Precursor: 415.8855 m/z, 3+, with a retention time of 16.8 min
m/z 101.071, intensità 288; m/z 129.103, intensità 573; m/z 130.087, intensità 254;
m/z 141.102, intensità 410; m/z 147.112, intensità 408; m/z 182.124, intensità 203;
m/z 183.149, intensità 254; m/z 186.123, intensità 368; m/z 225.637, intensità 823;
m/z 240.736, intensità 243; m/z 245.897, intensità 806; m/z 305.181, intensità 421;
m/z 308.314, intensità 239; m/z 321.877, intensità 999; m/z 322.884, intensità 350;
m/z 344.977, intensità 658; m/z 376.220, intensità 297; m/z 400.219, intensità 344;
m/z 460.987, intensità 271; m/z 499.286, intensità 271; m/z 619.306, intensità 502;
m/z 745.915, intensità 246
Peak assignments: {"y1": 147.112, "y3": 305.181, "y4": 376.220, "y6": 619.306, "b1": 186.123, "b3": 400.219, "b4": 499.286, "y1-H2O": 129.103, "y1-NH3": 130.087, "imm. Q": 101.071}
Peptide candidates: {"(+57.02)-KVDVQNEAGTK": 0.60, "K(+57.02)VDVQNEAGTK": 0.30}
Neutral mass: 1244.635 Da

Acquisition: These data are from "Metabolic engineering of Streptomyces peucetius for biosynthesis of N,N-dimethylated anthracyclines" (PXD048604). The sample derives from Streptomyces peucetius subsp. caesius. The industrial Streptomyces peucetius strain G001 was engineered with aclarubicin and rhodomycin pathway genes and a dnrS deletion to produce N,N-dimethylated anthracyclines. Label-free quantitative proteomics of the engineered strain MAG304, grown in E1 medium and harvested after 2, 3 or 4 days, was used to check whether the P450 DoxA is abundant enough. The digestion used trypsin. For these measurements the instrument was Q Exactive HF and fragmentation was done by HCD.